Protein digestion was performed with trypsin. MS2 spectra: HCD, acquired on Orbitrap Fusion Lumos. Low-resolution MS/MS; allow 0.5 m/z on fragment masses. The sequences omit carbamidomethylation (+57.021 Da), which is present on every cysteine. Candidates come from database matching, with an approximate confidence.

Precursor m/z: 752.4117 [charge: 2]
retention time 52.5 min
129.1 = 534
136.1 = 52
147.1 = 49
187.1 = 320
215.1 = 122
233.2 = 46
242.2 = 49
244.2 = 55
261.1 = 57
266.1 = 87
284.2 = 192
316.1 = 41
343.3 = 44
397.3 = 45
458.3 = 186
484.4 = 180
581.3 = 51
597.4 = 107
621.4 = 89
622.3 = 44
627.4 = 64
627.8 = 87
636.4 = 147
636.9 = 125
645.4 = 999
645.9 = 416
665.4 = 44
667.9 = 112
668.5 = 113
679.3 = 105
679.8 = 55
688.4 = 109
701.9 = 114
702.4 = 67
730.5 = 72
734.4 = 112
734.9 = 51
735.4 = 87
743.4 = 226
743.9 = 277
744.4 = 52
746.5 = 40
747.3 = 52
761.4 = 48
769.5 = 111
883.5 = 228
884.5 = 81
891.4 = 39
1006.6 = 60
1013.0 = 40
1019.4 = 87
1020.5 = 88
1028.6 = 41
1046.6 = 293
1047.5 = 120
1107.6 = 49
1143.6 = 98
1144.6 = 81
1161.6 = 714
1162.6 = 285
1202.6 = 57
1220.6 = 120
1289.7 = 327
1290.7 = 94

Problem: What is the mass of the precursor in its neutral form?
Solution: M = (m/z − 1.00728) × 2 = 1502.809 Da.

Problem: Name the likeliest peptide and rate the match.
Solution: TLKDYNTALSLHK
How sure: 0.99

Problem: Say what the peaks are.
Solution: y1 = 147.1; y2 = 284.2; y3 = 397.3; y4 = 484.4; y5 = 597.4; y6 = 668.5; y7 = 769.5; y8 = 883.5; y9 = 1046.6; y10 = 1161.6; y10++ = 581.3; y11 = 1289.7; y11++ = 645.4; y12++ = 701.9; b2 = 215.1; b3 = 343.3; b4 = 458.3; b5 = 621.4; b6 = 735.4; b9 = 1020.5; b10 = 1107.6; b11 = 1220.6; b12++ = 679.3; y1-H2O = 129.1; y2-H2O = 266.1; y9-H2O = 1028.6; y10-H2O = 1143.6; y11-H2O++ = 636.4; b11-H2O = 1202.6; a2 = 187.1; precursor-H2O++ = 743.4; imm. Y = 136.1; b5 iso1 = 622.3; y8 iso1 = 884.5; y9 iso1 = 1047.5; y10 iso1 = 1162.6; y11 iso1 = 1290.7

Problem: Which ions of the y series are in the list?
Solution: y1, y2, y3, y4, y5, y6, y7, y8, y9, y10, y11 and y12.

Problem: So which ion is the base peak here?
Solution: That peak, m/z 645.4, is y11++: the last 11 residues (KDYNTALSLHK), charge 2+.